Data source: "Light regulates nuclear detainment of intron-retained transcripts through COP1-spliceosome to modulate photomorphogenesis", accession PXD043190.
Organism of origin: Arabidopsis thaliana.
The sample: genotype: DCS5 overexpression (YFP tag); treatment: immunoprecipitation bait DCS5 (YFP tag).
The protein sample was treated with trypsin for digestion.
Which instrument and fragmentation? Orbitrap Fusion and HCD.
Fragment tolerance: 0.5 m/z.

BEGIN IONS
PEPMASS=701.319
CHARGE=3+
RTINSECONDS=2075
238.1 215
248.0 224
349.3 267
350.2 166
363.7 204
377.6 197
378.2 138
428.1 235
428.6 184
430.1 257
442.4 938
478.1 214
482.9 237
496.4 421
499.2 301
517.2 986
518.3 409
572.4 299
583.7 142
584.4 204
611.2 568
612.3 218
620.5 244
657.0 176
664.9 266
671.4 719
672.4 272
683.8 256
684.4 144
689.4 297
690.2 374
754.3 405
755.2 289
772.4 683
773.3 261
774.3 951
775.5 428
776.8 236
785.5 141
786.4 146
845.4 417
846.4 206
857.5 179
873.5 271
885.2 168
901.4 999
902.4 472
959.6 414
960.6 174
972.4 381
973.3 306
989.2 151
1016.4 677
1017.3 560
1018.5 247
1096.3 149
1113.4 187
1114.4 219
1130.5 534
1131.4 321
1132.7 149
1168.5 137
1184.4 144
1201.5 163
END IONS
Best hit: RGSESPGTEANGNAYDFTTK (almost certain)
Modified residues: none | Molecular formula: C87H132N26O35 | Theoretical neutral mass: 2100.9348 Da | Share of listed intensity explained: 55%
Peak labels:
y3	349.3
y4	496.4
y5	611.2
y6	774.3
y7	845.4
y8	959.6
y9	1016.4
y10	1130.5
y11	1201.5
b4	430.1
b5	517.2
b7	671.4
b8	772.4
b10	972.4
b12++	572.4
b14++	664.9
b5-H2O	499.2
b9 or y17++	901.4
b5 isotope	518.3
y5 isotope	612.3
b7 isotope	672.4
b8 isotope	773.3
y6 isotope	775.5
y7 isotope	846.4
y8 isotope	960.6
y10 isotope	1131.4